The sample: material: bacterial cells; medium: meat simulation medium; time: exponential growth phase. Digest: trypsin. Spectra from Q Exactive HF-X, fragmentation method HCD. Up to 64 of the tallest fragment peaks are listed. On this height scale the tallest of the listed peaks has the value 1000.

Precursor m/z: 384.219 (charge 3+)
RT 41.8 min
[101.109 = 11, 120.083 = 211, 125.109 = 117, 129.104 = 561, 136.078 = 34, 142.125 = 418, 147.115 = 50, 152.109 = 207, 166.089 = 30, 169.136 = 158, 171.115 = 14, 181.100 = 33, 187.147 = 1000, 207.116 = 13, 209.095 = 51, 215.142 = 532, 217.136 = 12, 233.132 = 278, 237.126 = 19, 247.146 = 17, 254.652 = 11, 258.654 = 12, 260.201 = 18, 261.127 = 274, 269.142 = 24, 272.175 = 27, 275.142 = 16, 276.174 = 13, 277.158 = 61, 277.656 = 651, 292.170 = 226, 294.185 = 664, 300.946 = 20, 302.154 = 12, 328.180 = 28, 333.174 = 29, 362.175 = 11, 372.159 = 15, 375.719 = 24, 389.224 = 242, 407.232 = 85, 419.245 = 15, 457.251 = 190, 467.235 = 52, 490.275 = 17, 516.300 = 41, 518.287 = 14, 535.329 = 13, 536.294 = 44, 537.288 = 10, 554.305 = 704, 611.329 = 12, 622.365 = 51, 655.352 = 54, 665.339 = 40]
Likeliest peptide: KYTELPFPR
Estimated confidence: strong
Mods: none | Formula: C55H83N13O14 | Backbone bonds with an ion: 4 of 8 | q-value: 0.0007 | Precursor neutral mass: 1149.635 Da
Marked peaks: a1+ = 101.109, imm F = 120.083, imm Y = 136.078, y4++ = 258.654, y2+ = 272.175, b2-NH3+ = 275.142, b2+ = 292.170, y3+ = 419.245, y4+ = 516.300